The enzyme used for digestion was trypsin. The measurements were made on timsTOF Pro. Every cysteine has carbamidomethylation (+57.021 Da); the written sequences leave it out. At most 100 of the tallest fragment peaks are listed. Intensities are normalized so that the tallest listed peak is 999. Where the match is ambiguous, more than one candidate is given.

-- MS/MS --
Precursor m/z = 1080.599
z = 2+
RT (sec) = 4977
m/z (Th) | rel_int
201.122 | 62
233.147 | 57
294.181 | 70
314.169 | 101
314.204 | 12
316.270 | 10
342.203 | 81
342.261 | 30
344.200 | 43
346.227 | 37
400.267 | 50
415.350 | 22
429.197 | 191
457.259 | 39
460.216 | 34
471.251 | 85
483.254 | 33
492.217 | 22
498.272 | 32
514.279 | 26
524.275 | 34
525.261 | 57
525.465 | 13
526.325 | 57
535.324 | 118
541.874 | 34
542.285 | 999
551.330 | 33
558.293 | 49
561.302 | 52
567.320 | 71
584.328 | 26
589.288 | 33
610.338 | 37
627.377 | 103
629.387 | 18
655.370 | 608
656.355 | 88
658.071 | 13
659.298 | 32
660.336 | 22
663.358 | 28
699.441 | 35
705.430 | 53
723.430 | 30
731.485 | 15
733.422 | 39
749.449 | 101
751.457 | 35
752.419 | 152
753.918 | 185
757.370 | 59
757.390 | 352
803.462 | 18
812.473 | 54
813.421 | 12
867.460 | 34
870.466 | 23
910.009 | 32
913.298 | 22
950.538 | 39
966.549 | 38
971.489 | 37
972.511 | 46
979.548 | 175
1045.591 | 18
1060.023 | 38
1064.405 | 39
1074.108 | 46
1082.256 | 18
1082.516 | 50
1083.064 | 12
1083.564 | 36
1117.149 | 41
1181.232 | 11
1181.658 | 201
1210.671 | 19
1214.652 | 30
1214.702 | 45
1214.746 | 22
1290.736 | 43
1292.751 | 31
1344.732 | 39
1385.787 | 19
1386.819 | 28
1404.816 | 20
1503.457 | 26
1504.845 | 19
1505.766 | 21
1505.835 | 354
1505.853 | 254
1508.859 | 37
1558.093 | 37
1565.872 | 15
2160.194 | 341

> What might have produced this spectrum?
1. DLIEAIPNLPITLPAN(deam)ELGR (0.90)

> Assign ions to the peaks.
589.288 (y5); 660.336 (y6); 757.390 (y7); 870.466 (y8); 1181.658 (y11); 1505.835 (y14); 910.009 (y17^2); 966.549 (y18^2); 342.203 (b3); 471.251 (b4); 542.285 (b5); 655.370 (b6); 752.419 (b7); 979.548 (b9); 1290.736 (b12); 524.275 (b5-18); 1385.787 (b13-18); 201.122 (a2); 314.204 (a3); 627.377 (a6); 2160.194 (parent); 429.197 (int(AN(deam)EL)); 535.324 (int(PNLPI))

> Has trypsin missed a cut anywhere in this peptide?
It has none.

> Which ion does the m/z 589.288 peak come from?
The signal at m/z 589.288 is annotated y5: the last 5 residues (NELGR), charge 1+.

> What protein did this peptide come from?
Starch-binding associating with outer membrane (SAMN05444388_101373, A0A1M5GES7), residues 194 to 213.

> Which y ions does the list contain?
y5, y6, y7, y8, y11, y14, y17 and y18.